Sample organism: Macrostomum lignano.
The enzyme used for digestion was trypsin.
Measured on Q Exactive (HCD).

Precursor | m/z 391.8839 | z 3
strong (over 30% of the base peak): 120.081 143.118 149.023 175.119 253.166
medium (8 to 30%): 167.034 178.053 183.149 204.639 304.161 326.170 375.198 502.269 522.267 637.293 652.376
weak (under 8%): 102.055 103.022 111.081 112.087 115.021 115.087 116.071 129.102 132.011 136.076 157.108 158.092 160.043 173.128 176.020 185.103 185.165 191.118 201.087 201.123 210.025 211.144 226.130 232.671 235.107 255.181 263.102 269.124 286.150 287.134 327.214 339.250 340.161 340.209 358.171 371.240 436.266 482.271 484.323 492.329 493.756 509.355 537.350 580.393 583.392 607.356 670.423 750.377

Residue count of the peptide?
The peptide is 9 residues long.

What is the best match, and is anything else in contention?
1) [Carbamidomethyl]-LRPIDFAER [85%]

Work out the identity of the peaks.
120.081 -> imm F | 143.118 -> a1 | 175.119 -> y1 | 375.198 -> y3 | 522.267 -> y4 | 652.376 -> b5 | 304.161 -> y2 | 637.293 -> y5 | 502.269 -> y8++ | 183.149 -> int PI-CO | 326.170 -> int PID | 327.214 -> b2 | 482.271 -> int RPID | 235.107 -> int DF-CO | 158.092 -> y1-NH3 | 287.134 -> y2-NH3 | 112.087 -> imm R-NH3 | 201.087 -> int AE | 157.108 -> y1-H2O | 509.355 -> a4 | 211.144 -> int PI | 102.055 -> imm E | 750.377 -> y6 | 286.150 -> y2-H2O | 358.171 -> y3-NH3 | 263.102 -> int DF | 537.350 -> b4 | 493.756 -> y8-NH3++

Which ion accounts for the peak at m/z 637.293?
The ion y5 gives the peak at m/z 637.293; it corresponds to the last 5 residues (DFAER), charge 1+.

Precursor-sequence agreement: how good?
The expected m/z is 391.8840, making the error -0.3 ppm.

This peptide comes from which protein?
Large ribosomal subunit protein uL2 (A0A1I8FSX4), residues 29 to 37; the same sequence is also encoded elsewhere (other genes: 5).

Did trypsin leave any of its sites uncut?
None.